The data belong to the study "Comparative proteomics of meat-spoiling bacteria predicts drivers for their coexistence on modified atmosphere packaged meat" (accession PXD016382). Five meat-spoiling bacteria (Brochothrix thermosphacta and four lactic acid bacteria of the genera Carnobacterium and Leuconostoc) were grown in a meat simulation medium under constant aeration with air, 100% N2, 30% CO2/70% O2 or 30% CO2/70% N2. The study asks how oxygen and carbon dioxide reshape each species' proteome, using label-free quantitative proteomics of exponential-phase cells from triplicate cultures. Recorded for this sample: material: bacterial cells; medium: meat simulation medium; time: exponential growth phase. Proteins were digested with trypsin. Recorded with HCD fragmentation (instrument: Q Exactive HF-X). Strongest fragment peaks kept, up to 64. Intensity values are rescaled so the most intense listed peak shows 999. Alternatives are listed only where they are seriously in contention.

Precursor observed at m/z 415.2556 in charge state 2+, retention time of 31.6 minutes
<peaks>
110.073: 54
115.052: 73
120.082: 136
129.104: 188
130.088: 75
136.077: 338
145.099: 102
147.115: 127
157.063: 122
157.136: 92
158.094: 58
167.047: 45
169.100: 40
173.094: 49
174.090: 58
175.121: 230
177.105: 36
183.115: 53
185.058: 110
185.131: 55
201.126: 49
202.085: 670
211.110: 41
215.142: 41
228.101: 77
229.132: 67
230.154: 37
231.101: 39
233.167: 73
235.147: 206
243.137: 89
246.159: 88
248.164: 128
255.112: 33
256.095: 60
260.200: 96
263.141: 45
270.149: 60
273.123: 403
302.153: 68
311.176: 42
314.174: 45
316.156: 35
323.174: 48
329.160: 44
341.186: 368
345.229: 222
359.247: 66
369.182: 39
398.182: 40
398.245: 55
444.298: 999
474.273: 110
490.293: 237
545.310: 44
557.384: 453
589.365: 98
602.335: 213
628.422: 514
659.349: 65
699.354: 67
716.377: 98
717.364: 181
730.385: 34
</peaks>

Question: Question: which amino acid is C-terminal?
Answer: It is arginine (R).

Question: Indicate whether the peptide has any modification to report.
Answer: None.

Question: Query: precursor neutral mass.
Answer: The expression (m/z − 1.00728) × 2 evaluates to 828.497 Da.

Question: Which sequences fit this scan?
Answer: SNAIVVAR, 99%

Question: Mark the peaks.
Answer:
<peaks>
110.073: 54 [unassigned]
115.052: 73 [unassigned]
120.082: 136 [unassigned]
129.104: 188 [unassigned]
130.088: 75 [unassigned]
136.077: 338 [unassigned]
145.099: 102 [unassigned]
147.115: 127 [unassigned]
157.063: 122 [unassigned]
157.136: 92 [AI-28 internal]
158.094: 58 [y1-17]
167.047: 45 [unassigned]
169.100: 40 [unassigned]
173.094: 49 [unassigned]
174.090: 58 [a2]
175.121: 230 [y1]
177.105: 36 [unassigned]
183.115: 53 [unassigned]
185.058: 110 [b2-17]
185.131: 55 [AI internal]
201.126: 49 [unassigned]
202.085: 670 [b2]
211.110: 41 [unassigned]
215.142: 41 [unassigned]
228.101: 77 [unassigned]
229.132: 67 [y2-17]
230.154: 37 [unassigned]
231.101: 39 [unassigned]
233.167: 73 [unassigned]
235.147: 206 [unassigned]
243.137: 89 [unassigned]
246.159: 88 [y2]
248.164: 128 [unassigned]
255.112: 33 [b3-18]
256.095: 60 [b3-17]
260.200: 96 [unassigned]
263.141: 45 [unassigned]
270.149: 60 [unassigned]
273.123: 403 [b3]
302.153: 68 [unassigned]
311.176: 42 [unassigned]
314.174: 45 [unassigned]
316.156: 35 [unassigned]
323.174: 48 [unassigned]
329.160: 44 [unassigned]
341.186: 368 [unassigned]
345.229: 222 [y3]
359.247: 66 [unassigned]
369.182: 39 [b4-17]
398.182: 40 [unassigned]
398.245: 55 [NAIV internal]
444.298: 999 [y4]
474.273: 110 [unassigned]
490.293: 237 [unassigned]
545.310: 44 [unassigned]
557.384: 453 [y5]
589.365: 98 [unassigned]
602.335: 213 [unassigned]
628.422: 514 [y6]
659.349: 65 [unassigned]
699.354: 67 [unassigned]
716.377: 98 [unassigned]
717.364: 181 [unassigned]
730.385: 34 [unassigned]
</peaks>

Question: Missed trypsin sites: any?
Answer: Zero missed sites.